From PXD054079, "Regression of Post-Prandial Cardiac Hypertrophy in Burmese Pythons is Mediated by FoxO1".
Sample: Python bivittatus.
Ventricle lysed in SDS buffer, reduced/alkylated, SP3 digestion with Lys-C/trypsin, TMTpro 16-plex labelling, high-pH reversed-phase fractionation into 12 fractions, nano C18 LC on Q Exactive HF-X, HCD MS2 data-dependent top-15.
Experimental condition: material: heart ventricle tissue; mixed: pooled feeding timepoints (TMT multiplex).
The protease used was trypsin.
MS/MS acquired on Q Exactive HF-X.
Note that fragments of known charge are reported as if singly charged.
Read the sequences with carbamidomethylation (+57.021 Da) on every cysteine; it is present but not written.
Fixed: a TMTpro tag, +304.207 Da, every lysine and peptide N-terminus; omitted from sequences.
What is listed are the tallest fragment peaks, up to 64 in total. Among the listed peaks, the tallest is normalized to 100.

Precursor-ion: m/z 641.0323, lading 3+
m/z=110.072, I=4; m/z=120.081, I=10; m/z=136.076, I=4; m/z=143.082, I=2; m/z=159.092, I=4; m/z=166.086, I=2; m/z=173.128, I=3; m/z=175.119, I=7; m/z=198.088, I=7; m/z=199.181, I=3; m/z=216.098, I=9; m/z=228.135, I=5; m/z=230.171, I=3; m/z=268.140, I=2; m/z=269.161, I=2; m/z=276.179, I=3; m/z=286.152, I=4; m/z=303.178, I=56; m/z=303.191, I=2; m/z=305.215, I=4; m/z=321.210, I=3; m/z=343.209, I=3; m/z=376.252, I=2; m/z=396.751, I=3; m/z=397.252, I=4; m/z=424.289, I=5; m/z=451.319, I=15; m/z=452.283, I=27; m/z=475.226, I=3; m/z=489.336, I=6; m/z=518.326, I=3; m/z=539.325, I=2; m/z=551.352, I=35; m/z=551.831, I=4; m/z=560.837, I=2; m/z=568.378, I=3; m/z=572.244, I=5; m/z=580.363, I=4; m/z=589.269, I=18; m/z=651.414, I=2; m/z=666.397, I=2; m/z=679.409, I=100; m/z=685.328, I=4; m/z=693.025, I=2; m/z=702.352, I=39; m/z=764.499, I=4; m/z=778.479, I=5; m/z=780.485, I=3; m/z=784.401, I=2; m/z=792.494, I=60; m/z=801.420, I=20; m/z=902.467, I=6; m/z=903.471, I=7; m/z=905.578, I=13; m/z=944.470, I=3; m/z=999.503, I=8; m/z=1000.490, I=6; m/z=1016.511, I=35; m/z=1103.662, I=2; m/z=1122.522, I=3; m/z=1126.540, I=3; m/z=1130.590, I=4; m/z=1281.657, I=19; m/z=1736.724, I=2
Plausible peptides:
  FVQLINTVLNGDQR (firm)
Monoisotopic mass: 1920.0754 Da | Mass error: -0.1 ppm | Protein: Cullin-2 (CUL2, A0A9F5MX07) | Location: 368-381 | Taxon: Python bivittatus
Fragment annotation:
m/z=110.072, I=4, ann=?; m/z=120.081, I=10, ann=imm(F); m/z=136.076, I=4, ann=?; m/z=143.082, I=2, ann=?; m/z=159.092, I=4, ann=?; m/z=166.086, I=2, ann=?; m/z=173.128, I=3, ann=?; m/z=175.119, I=7, ann=y1+; m/z=198.088, I=7, ann=int. NT-H2O; m/z=199.181, I=3, ann=?; m/z=216.098, I=9, ann=int. NT; m/z=228.135, I=5, ann=int. VQ; m/z=230.171, I=3, ann=?; m/z=268.140, I=2, ann=?; m/z=269.161, I=2, ann=?; m/z=276.179, I=3, ann=?; m/z=286.152, I=4, ann=y2-NH3+; m/z=303.178, I=56, ann=y2+; m/z=303.191, I=2, ann=?; m/z=305.215, I=4, ann=intact tag; m/z=321.210, I=3, ann=?; m/z=343.209, I=3, ann=?; m/z=376.252, I=2, ann=?; m/z=396.751, I=3, ann=?; m/z=397.252, I=4, ann=?; m/z=424.289, I=5, ann=a1+; m/z=451.319, I=15, ann=?; m/z=452.283, I=27, ann=b1+; m/z=475.226, I=3, ann=y4+; m/z=489.336, I=6, ann=?; m/z=518.326, I=3, ann=?; m/z=539.325, I=2, ann=?; m/z=551.352, I=35, ann=b2+; m/z=551.831, I=4, ann=?; m/z=560.837, I=2, ann=?; m/z=568.378, I=3, ann=?; m/z=572.244, I=5, ann=y5-NH3+; m/z=580.363, I=4, ann=?; m/z=589.269, I=18, ann=y5+; m/z=651.414, I=2, ann=a3+; m/z=666.397, I=2, ann=?; m/z=679.409, I=100, ann=b3+; m/z=685.328, I=4, ann=y6-NH3+; m/z=693.025, I=2, ann=?; m/z=702.352, I=39, ann=y6+; m/z=764.499, I=4, ann=a4+; m/z=778.479, I=5, ann=?; m/z=780.485, I=3, ann=?; m/z=784.401, I=2, ann=y7-NH3+; m/z=792.494, I=60, ann=b4+; m/z=801.420, I=20, ann=y7+; m/z=902.467, I=6, ann=y8+; m/z=903.471, I=7, ann=y8+ 13C; m/z=905.578, I=13, ann=b5+; m/z=944.470, I=3, ann=?; m/z=999.503, I=8, ann=?; m/z=1000.490, I=6, ann=?; m/z=1016.511, I=35, ann=y9+; m/z=1103.662, I=2, ann=?; m/z=1122.522, I=3, ann=?; m/z=1126.540, I=3, ann=?; m/z=1130.590, I=4, ann=?; m/z=1281.657, I=19, ann=?; m/z=1736.724, I=2, ann=?